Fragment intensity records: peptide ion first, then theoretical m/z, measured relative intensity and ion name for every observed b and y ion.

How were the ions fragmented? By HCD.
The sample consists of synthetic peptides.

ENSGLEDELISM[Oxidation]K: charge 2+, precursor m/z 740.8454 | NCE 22
m/z: 147.113, intensity: 7.5, label: y_1
m/z: 244.093, intensity: 16.2, label: b_2
m/z: 294.148, intensity: 7.7, label: y_2
m/z: 331.125, intensity: 6.4, label: b_3
m/z: 381.180, intensity: 100.0, label: y_3
m/z: 388.146, intensity: 4.1, label: b_4
m/z: 494.264, intensity: 25.5, label: y_4
m/z: 501.230, intensity: 11.4, label: b_5
m/z: 547.276, intensity: 2.1, label: y_9++
m/z: 575.787, intensity: 2.3, label: y_10++
m/z: 607.348, intensity: 13.9, label: y_5
m/z: 619.303, intensity: 15.7, label: y_11++
m/z: 630.273, intensity: 5.5, label: b_6
m/z: 676.324, intensity: 3.3, label: y_12++
m/z: 736.391, intensity: 11.5, label: y_6
m/z: 745.300, intensity: 3.4, label: b_7
m/z: 851.418, intensity: 40.3, label: y_7
m/z: 874.342, intensity: 3.4, label: b_8
m/z: 980.461, intensity: 63.8, label: y_8
m/z: 987.427, intensity: 6.5, label: b_9
m/z: 1093.545, intensity: 10.9, label: y_9
m/z: 1100.511, intensity: 13.1, label: b_10
m/z: 1150.566, intensity: 16.0, label: y_10
m/z: 1187.543, intensity: 0.7, label: b_11
m/z: 1237.598, intensity: 21.9, label: y_11

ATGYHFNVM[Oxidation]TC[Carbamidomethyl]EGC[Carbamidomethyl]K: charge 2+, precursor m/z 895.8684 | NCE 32
m/z: 147.113, intensity: 24.7, label: y_1
m/z: 307.143, intensity: 35.3, label: y_2
m/z: 364.165, intensity: 93.8, label: y_3
m/z: 493.208, intensity: 29.2, label: y_4
m/z: 530.236, intensity: 93.1, label: b_5
m/z: 653.238, intensity: 32.4, label: y_5
m/z: 677.304, intensity: 100.0, label: b_6
m/z: 699.784, intensity: 83.2, label: y_11++
m/z: 754.286, intensity: 55.3, label: y_6
m/z: 791.347, intensity: 29.2, label: b_7
m/z: 890.416, intensity: 66.6, label: b_8
m/z: 901.321, intensity: 22.9, label: y_7
m/z: 1037.451, intensity: 19.6, label: b_9
m/z: 1114.433, intensity: 26.4, label: y_9
m/z: 1261.501, intensity: 78.3, label: y_10
m/z: 1398.560, intensity: 24.7, label: y_11

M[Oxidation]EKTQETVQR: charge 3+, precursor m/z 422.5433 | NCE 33
m/z: 175.119, intensity: 71.8, label: y_1
m/z: 303.178, intensity: 100.0, label: y_2
m/z: 402.246, intensity: 85.4, label: y_3
m/z: 495.272, intensity: 25.0, label: y_8++
m/z: 503.294, intensity: 97.9, label: y_4
m/z: 632.336, intensity: 60.9, label: y_5
m/z: 861.442, intensity: 24.7, label: y_7

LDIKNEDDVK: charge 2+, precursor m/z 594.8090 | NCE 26
m/z: 147.113, intensity: 25.9, label: y_1
m/z: 229.118, intensity: 10.7, label: b_2
m/z: 246.181, intensity: 76.2, label: y_2
m/z: 342.202, intensity: 5.0, label: b_3
m/z: 361.208, intensity: 9.9, label: y_3
m/z: 424.211, intensity: 12.4, label: y_7++
m/z: 472.222, intensity: 2.3, label: b_8++
m/z: 476.235, intensity: 4.9, label: y_4
m/z: 480.753, intensity: 100.0, label: y_8++
m/z: 538.267, intensity: 22.2, label: y_9++
m/z: 584.340, intensity: 2.8, label: b_5
m/z: 605.278, intensity: 5.5, label: y_5
m/z: 713.383, intensity: 2.0, label: b_6
m/z: 719.321, intensity: 42.0, label: y_6
m/z: 828.410, intensity: 10.3, label: b_7
m/z: 847.416, intensity: 28.9, label: y_7
m/z: 943.437, intensity: 56.3, label: b_8
m/z: 960.500, intensity: 10.6, label: y_8
m/z: 1042.505, intensity: 9.6, label: b_9
m/z: 1075.527, intensity: 2.2, label: y_9

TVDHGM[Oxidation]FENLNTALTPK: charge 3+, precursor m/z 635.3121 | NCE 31
m/z: 147.113, intensity: 17.7, label: y_1
m/z: 201.123, intensity: 20.3, label: b_2
m/z: 244.166, intensity: 88.6, label: y_2
m/z: 315.695, intensity: 1.8, label: y_6++
m/z: 316.150, intensity: 1.9, label: b_3
m/z: 329.137, intensity: 1.9, label: b_6++
m/z: 345.213, intensity: 42.1, label: y_3
m/z: 402.671, intensity: 6.9, label: b_7++
m/z: 458.297, intensity: 15.7, label: y_4
m/z: 467.192, intensity: 11.2, label: b_8++
m/z: 510.231, intensity: 10.0, label: b_5
m/z: 524.214, intensity: 26.1, label: b_9++
m/z: 529.334, intensity: 33.8, label: y_5
m/z: 580.756, intensity: 24.5, label: b_10++
m/z: 630.382, intensity: 57.5, label: y_6
m/z: 657.266, intensity: 42.1, label: b_6
m/z: 688.301, intensity: 7.7, label: b_12++
m/z: 744.425, intensity: 100.0, label: y_7
m/z: 794.893, intensity: 2.4, label: y_14++
m/z: 804.334, intensity: 33.5, label: b_7
m/z: 852.406, intensity: 12.7, label: y_15++
m/z: 857.509, intensity: 19.9, label: y_8
m/z: 933.377, intensity: 35.8, label: b_8
m/z: 971.552, intensity: 24.4, label: y_9
m/z: 1047.420, intensity: 57.3, label: b_9
m/z: 1160.504, intensity: 11.1, label: b_10

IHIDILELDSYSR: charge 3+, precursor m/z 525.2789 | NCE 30
m/z: 175.119, intensity: 10.5, label: y_1
m/z: 251.150, intensity: 15.7, label: b_2
m/z: 262.151, intensity: 14.4, label: y_2
m/z: 364.234, intensity: 8.0, label: b_3
m/z: 370.682, intensity: 2.3, label: y_6++
m/z: 425.214, intensity: 20.2, label: y_3
m/z: 479.261, intensity: 29.5, label: b_4
m/z: 512.246, intensity: 59.6, label: y_4
m/z: 592.345, intensity: 76.0, label: b_5
m/z: 627.273, intensity: 100.0, label: y_5
m/z: 656.843, intensity: 18.1, label: b_11++
m/z: 705.429, intensity: 38.1, label: b_6
m/z: 740.357, intensity: 47.5, label: y_6
m/z: 834.472, intensity: 50.1, label: b_7
m/z: 869.400, intensity: 28.8, label: y_7

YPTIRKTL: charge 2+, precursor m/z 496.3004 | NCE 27
m/z: 132.102, intensity: 1.0, label: y_1
m/z: 233.150, intensity: 2.5, label: y_2
m/z: 261.123, intensity: 7.6, label: b_2
m/z: 361.245, intensity: 0.7, label: y_3
m/z: 362.171, intensity: 1.7, label: b_3
m/z: 366.242, intensity: 6.9, label: y_6++
m/z: 380.229, intensity: 1.2, label: b_6++
m/z: 414.769, intensity: 100.0, label: y_7++
m/z: 430.753, intensity: 9.3, label: b_7++
m/z: 475.255, intensity: 0.3, label: b_4
m/z: 517.346, intensity: 3.5, label: y_4
m/z: 630.430, intensity: 5.8, label: y_5
m/z: 631.356, intensity: 0.8, label: b_5
m/z: 731.477, intensity: 31.8, label: y_6
m/z: 759.451, intensity: 3.7, label: b_6
m/z: 828.530, intensity: 15.7, label: y_7
m/z: 860.499, intensity: 0.5, label: b_7

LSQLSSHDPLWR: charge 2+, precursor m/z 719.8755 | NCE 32
m/z: 175.119, intensity: 10.4, label: y_1
m/z: 201.123, intensity: 4.6, label: b_2
m/z: 329.182, intensity: 16.9, label: b_3
m/z: 361.198, intensity: 4.4, label: y_2
m/z: 412.214, intensity: 3.9, label: y_6++
m/z: 442.266, intensity: 3.7, label: b_4
m/z: 455.730, intensity: 2.7, label: y_7++
m/z: 474.282, intensity: 1.1, label: y_3
m/z: 499.246, intensity: 7.0, label: y_8++
m/z: 529.298, intensity: 1.4, label: b_5
m/z: 555.788, intensity: 8.8, label: y_9++
m/z: 571.335, intensity: 100.0, label: y_4
m/z: 616.330, intensity: 0.6, label: b_6
m/z: 619.817, intensity: 5.1, label: y_10++
m/z: 663.333, intensity: 17.0, label: y_11++
m/z: 686.362, intensity: 12.1, label: y_5
m/z: 753.389, intensity: 1.8, label: b_7
m/z: 823.421, intensity: 12.3, label: y_6
m/z: 868.416, intensity: 14.1, label: b_8
m/z: 910.453, intensity: 17.3, label: y_7
m/z: 965.469, intensity: 0.7, label: b_9
m/z: 997.485, intensity: 39.3, label: y_8
m/z: 1078.553, intensity: 1.7, label: b_10
m/z: 1110.569, intensity: 15.5, label: y_9
m/z: 1238.628, intensity: 2.0, label: y_10
m/z: 1264.632, intensity: 0.9, label: b_11
m/z: 1325.660, intensity: 1.3, label: y_11

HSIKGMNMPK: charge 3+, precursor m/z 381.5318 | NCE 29
m/z: 147.113, intensity: 33.9, label: y_1
m/z: 225.098, intensity: 55.1, label: b_2
m/z: 244.166, intensity: 100.0, label: y_2
m/z: 262.153, intensity: 7.8, label: b_5++
m/z: 327.673, intensity: 1.4, label: b_6++
m/z: 338.182, intensity: 42.3, label: b_3
m/z: 375.206, intensity: 11.0, label: y_3
m/z: 384.695, intensity: 13.0, label: b_7++
m/z: 403.207, intensity: 30.0, label: y_7++
m/z: 450.215, intensity: 5.6, label: b_8++
m/z: 466.277, intensity: 1.9, label: b_4
m/z: 489.249, intensity: 23.1, label: y_4
m/z: 503.265, intensity: 8.1, label: y_9++
m/z: 523.299, intensity: 6.5, label: b_5
m/z: 620.289, intensity: 10.3, label: y_5
m/z: 654.339, intensity: 5.7, label: b_6
m/z: 677.311, intensity: 42.8, label: y_6
m/z: 768.382, intensity: 7.0, label: b_7
m/z: 805.406, intensity: 17.1, label: y_7
m/z: 899.423, intensity: 6.0, label: b_8

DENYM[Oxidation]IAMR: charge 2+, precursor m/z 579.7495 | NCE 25
m/z: 175.119, intensity: 27.6, label: y_1
m/z: 245.077, intensity: 75.7, label: b_2
m/z: 306.159, intensity: 41.2, label: y_2
m/z: 359.120, intensity: 40.5, label: b_3
m/z: 377.197, intensity: 93.1, label: y_3
m/z: 400.693, intensity: 14.1, label: y_6++
m/z: 457.715, intensity: 52.2, label: y_7++
m/z: 490.281, intensity: 71.8, label: y_4
m/z: 522.183, intensity: 20.8, label: b_4
m/z: 637.316, intensity: 97.2, label: y_5
m/z: 669.218, intensity: 19.1, label: b_5
m/z: 782.303, intensity: 8.5, label: b_6
m/z: 800.379, intensity: 81.1, label: y_6
m/z: 853.340, intensity: 9.8, label: b_7
m/z: 914.422, intensity: 100.0, label: y_7
m/z: 984.380, intensity: 2.2, label: b_8

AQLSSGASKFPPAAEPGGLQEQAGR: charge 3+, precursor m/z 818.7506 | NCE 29
m/z: 175.119, intensity: 7.4, label: y_1
m/z: 200.103, intensity: 66.5, label: b_2
m/z: 232.140, intensity: 4.8, label: y_2
m/z: 313.187, intensity: 17.5, label: b_3
m/z: 400.219, intensity: 5.0, label: b_4
m/z: 431.236, intensity: 6.1, label: y_4
m/z: 506.762, intensity: 100.0, label: y_10++
m/z: 560.279, intensity: 17.1, label: y_5
m/z: 688.337, intensity: 13.3, label: y_6
m/z: 739.373, intensity: 37.3, label: y_15++
m/z: 827.415, intensity: 8.5, label: b_18++
m/z: 858.443, intensity: 11.2, label: y_8
m/z: 915.464, intensity: 19.1, label: y_9
m/z: 920.471, intensity: 6.3, label: y_18++
m/z: 977.505, intensity: 15.5, label: b_10
m/z: 984.500, intensity: 6.2, label: y_20++
m/z: 1012.508, intensity: 83.2, label: b_21++
m/z: 1012.517, intensity: 83.2, label: y_10
m/z: 1028.016, intensity: 9.2, label: y_21++
m/z: 1071.532, intensity: 18.9, label: y_22++
m/z: 1128.074, intensity: 13.5, label: y_23++
m/z: 1141.560, intensity: 8.9, label: y_11
m/z: 1212.597, intensity: 6.3, label: y_12
m/z: 1380.687, intensity: 6.6, label: y_14
m/z: 1442.727, intensity: 9.0, label: b_15
m/z: 1477.739, intensity: 25.9, label: y_15

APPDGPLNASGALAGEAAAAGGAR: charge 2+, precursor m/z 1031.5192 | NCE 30
m/z: 169.097, intensity: 11.9, label: b_2
m/z: 175.119, intensity: 3.0, label: y_1
m/z: 303.178, intensity: 1.0, label: y_3
m/z: 360.199, intensity: 4.3, label: y_4
m/z: 381.177, intensity: 3.3, label: b_4
m/z: 431.236, intensity: 3.8, label: y_5
m/z: 438.198, intensity: 5.7, label: b_5
m/z: 502.273, intensity: 4.1, label: y_6
m/z: 573.310, intensity: 3.2, label: y_7
m/z: 644.347, intensity: 6.4, label: y_8
m/z: 648.335, intensity: 6.4, label: b_7
m/z: 762.378, intensity: 5.7, label: b_8
m/z: 773.390, intensity: 2.1, label: y_9
m/z: 812.924, intensity: 4.4, label: y_19++
m/z: 830.411, intensity: 13.6, label: y_10
m/z: 833.415, intensity: 6.6, label: b_9
m/z: 841.434, intensity: 8.1, label: y_20++
m/z: 901.449, intensity: 14.9, label: y_11
m/z: 920.447, intensity: 3.0, label: b_10
m/z: 947.474, intensity: 21.1, label: y_22++
m/z: 977.469, intensity: 1.1, label: b_11
m/z: 996.001, intensity: 100.0, label: y_23++
m/z: 1014.533, intensity: 12.5, label: y_12
m/z: 1048.506, intensity: 2.2, label: b_12
m/z: 1085.570, intensity: 5.3, label: y_13
m/z: 1142.591, intensity: 14.6, label: y_14
m/z: 1161.590, intensity: 2.3, label: b_13
m/z: 1229.623, intensity: 24.8, label: y_15
m/z: 1232.627, intensity: 2.1, label: b_14
m/z: 1300.660, intensity: 16.4, label: y_16
m/z: 1414.703, intensity: 10.3, label: y_17
m/z: 1624.840, intensity: 5.9, label: y_19
m/z: 1681.862, intensity: 6.7, label: y_20
m/z: 1893.941, intensity: 9.2, label: y_22

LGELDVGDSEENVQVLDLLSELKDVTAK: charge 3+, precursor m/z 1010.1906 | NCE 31
m/z: 147.113, intensity: 13.5, label: y_1
m/z: 171.113, intensity: 19.8, label: b_2
m/z: 300.155, intensity: 80.3, label: b_3
m/z: 319.198, intensity: 19.7, label: y_3
m/z: 413.239, intensity: 15.4, label: b_4
m/z: 418.266, intensity: 12.1, label: y_4
m/z: 528.266, intensity: 36.9, label: b_5
m/z: 533.293, intensity: 11.0, label: y_5
m/z: 627.335, intensity: 18.5, label: b_6
m/z: 661.388, intensity: 9.8, label: y_6
m/z: 722.917, intensity: 6.4, label: y_13++
m/z: 774.472, intensity: 13.1, label: y_7
m/z: 836.480, intensity: 7.6, label: y_15++
m/z: 903.515, intensity: 11.7, label: y_8
m/z: 943.036, intensity: 8.9, label: y_17++
m/z: 990.547, intensity: 32.8, label: y_9
m/z: 1072.078, intensity: 11.0, label: y_19++
m/z: 1103.631, intensity: 17.0, label: y_10
m/z: 1115.594, intensity: 25.3, label: y_20++
m/z: 1173.108, intensity: 18.8, label: y_21++
m/z: 1201.619, intensity: 100.0, label: y_22++
m/z: 1216.715, intensity: 14.9, label: y_11
m/z: 1251.153, intensity: 25.4, label: y_23++
m/z: 1308.666, intensity: 26.4, label: y_24++
m/z: 1331.742, intensity: 23.0, label: y_12
m/z: 1444.826, intensity: 28.0, label: y_13
m/z: 1671.953, intensity: 9.0, label: y_15

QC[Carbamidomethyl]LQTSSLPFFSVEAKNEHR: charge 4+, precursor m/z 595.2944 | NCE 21
m/z: 312.178, intensity: 0.7, label: y_2
m/z: 377.701, intensity: 0.8, label: y_6++
m/z: 402.181, intensity: 1.0, label: b_3
m/z: 487.581, intensity: 44.6, label: y_12+++
m/z: 525.276, intensity: 3.6, label: y_13+++
m/z: 530.239, intensity: 3.1, label: b_4
m/z: 535.273, intensity: 1.8, label: y_9++
m/z: 555.263, intensity: 1.0, label: y_4
m/z: 608.807, intensity: 5.4, label: y_10++
m/z: 631.287, intensity: 1.7, label: b_5
m/z: 682.341, intensity: 5.5, label: y_11++
m/z: 683.358, intensity: 1.3, label: y_5
m/z: 718.319, intensity: 1.1, label: b_6
m/z: 730.868, intensity: 100.0, label: y_12++
m/z: 754.395, intensity: 1.0, label: y_6
m/z: 805.351, intensity: 8.3, label: b_7
m/z: 830.926, intensity: 7.3, label: y_14++
m/z: 874.442, intensity: 1.5, label: y_15++
m/z: 918.435, intensity: 2.6, label: b_8